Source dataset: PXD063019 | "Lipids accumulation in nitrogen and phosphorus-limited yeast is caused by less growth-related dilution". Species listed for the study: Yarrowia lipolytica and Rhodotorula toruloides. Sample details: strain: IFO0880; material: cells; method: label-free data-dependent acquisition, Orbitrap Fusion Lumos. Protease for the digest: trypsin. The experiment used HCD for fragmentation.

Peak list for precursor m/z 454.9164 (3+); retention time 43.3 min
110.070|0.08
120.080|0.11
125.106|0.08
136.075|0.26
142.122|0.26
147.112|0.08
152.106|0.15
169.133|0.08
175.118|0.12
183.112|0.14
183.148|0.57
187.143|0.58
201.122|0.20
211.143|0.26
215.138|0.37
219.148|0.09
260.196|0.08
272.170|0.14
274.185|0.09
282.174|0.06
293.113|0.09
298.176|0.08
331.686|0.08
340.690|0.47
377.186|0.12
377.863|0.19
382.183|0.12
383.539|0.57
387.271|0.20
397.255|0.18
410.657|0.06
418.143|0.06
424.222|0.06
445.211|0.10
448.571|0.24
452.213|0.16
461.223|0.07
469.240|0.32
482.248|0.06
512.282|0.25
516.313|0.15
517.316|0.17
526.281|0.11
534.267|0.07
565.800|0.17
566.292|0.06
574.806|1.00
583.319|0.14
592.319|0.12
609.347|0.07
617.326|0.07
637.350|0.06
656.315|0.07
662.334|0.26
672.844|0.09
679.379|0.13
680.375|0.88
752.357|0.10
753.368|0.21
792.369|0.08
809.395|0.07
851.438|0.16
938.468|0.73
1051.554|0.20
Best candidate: LTPLSGNPADHLK (99%)
Calculated monoisotopic mass: 1361.7303 Da
Precursor error: -2.2 ppm
Bond coverage: 10 of 12
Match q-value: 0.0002
Measured neutral mass: 1361.727 Da
Stretches of unproven order: L1-T2, G6-N7
Peak labels:
110.070|0.08 [Imm-H]
120.080|0.11 [?]
125.106|0.08 [?]
136.075|0.26 [?]
142.122|0.26 [?]
147.112|0.08 [y1]
152.106|0.15 [?]
169.133|0.08 [?]
175.118|0.12 [?]
183.112|0.14 [LS-H2O internal]
183.148|0.57 [PL-CO internal]
187.143|0.58 [a2]
201.122|0.20 [LS internal]
211.143|0.26 [PL internal]
215.138|0.37 [b2]
219.148|0.09 [?]
260.196|0.08 [y2]
272.170|0.14 [?]
274.185|0.09 [?]
282.174|0.06 [?]
293.113|0.09 [?]
298.176|0.08 [PLS internal]
331.686|0.08 [y6-H2O++]
340.690|0.47 [y6++]
377.186|0.12 [?]
377.863|0.19 [?]
382.183|0.12 [?]
383.539|0.57 [y11+++]
387.271|0.20 [?]
397.255|0.18 [y3]
410.657|0.06 [?]
418.143|0.06 [?]
424.222|0.06 [?]
445.211|0.10 [?]
448.571|0.24 [?]
452.213|0.16 [?]
461.223|0.07 [y9-NH3++]
469.240|0.32 [PLSGN internal]
482.248|0.06 [?]
512.282|0.25 [y4]
516.313|0.15 [?]
517.316|0.17 [?]
526.281|0.11 [y10++]
534.267|0.07 [PADHL internal]
565.800|0.17 [y11-H2O++]
566.292|0.06 [y5-NH3]
574.806|1.00 [y11++]
583.319|0.14 [y5]
592.319|0.12 [?]
609.347|0.07 [?]
617.326|0.07 [?]
637.350|0.06 [?]
656.315|0.07 [?]
662.334|0.26 [?]
672.844|0.09 [?]
679.379|0.13 [?]
680.375|0.88 [y6]
752.357|0.10 [?]
753.368|0.21 [?]
792.369|0.08 [?]
809.395|0.07 [?]
851.438|0.16 [y8]
938.468|0.73 [y9]
1051.554|0.20 [y10]